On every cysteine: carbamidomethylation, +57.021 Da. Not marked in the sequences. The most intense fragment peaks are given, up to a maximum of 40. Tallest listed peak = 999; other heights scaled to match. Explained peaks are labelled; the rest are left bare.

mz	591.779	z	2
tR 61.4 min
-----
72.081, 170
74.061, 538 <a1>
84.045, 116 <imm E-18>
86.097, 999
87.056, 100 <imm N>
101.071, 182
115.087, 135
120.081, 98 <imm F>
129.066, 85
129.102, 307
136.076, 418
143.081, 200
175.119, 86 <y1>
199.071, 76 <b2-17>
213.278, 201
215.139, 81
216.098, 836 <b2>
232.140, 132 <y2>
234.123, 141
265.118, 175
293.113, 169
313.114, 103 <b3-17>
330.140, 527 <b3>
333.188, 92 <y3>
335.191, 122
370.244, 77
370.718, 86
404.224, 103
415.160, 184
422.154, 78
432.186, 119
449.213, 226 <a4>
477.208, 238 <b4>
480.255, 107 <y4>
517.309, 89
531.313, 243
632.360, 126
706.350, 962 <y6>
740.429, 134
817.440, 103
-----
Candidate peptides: {"TNNFPEFTGR": "99%"}
Modifications: none
Chemical formula: C52H75N15O17
Matched intensity: 47%
Bonds covered: 7 of 9
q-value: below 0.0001
Protein match: Glutamate synthase [NADH] (CNAG_04862, J9VXJ9)
Location: 1689-1698
Looks chimeric with: AAKVLEQLTGQTPVTSK/3 at m/z 591.00, with 143.081 b2, 335.191 y3, 370.244 b4, 531.313 y5, 632.360 y6, 740.429 b7, 817.440 y8

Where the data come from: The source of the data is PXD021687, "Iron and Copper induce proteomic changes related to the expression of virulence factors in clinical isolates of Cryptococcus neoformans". This sample is of Cryptococcus neoformans VNI origin. Digestion enzyme: trypsin. Acquisition was done on Q Exactive HF.